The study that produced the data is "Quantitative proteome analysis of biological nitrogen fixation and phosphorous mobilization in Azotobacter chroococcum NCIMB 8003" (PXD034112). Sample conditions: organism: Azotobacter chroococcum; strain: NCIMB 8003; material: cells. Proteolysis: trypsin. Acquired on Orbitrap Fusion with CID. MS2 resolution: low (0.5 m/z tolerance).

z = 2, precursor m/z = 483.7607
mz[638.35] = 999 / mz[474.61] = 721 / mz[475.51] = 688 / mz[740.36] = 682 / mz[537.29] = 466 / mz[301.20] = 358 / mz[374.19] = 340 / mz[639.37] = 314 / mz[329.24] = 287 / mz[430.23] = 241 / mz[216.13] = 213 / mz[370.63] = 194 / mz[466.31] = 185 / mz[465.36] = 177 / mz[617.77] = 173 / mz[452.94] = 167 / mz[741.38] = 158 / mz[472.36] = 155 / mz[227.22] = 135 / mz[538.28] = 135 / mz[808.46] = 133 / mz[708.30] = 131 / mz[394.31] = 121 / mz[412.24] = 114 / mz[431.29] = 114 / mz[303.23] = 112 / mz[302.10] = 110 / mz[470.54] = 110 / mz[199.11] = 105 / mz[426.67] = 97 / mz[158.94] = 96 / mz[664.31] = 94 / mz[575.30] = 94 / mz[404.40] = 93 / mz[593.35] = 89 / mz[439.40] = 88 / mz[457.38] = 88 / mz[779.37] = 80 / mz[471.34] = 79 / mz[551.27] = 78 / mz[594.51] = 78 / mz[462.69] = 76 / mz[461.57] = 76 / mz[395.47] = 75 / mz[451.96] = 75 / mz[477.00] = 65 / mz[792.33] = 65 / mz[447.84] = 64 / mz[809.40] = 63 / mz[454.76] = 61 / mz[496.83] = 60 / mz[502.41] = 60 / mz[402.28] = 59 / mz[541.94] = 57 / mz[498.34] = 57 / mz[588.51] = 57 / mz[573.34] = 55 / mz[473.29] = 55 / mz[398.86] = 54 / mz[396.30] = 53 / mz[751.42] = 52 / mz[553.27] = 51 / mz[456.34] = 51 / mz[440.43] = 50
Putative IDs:
#1 TGGLTYAQR (prob. 99%)
Formula: C41H67N13O14 | Mass error: +14.3 ppm | Share of listed intensity explained: 45% | Bonds covered: 7 of 8 | Order not fixed by the main ion series: T1-G2
Peak labels:
ion	m/z
b3	216.13
y2	303.23
b4	329.24
y3	374.19
a5	402.28
b5-H2O	412.24
b5	430.23
precursor-H2O++	474.61
y4	537.29
y4 iso1	538.28
b6-H2O	575.30
b6	593.35
y5	638.35
y5 iso1	639.37
b7	664.31
y6	751.42
b8	792.33
y7	808.46
y7 iso1	809.40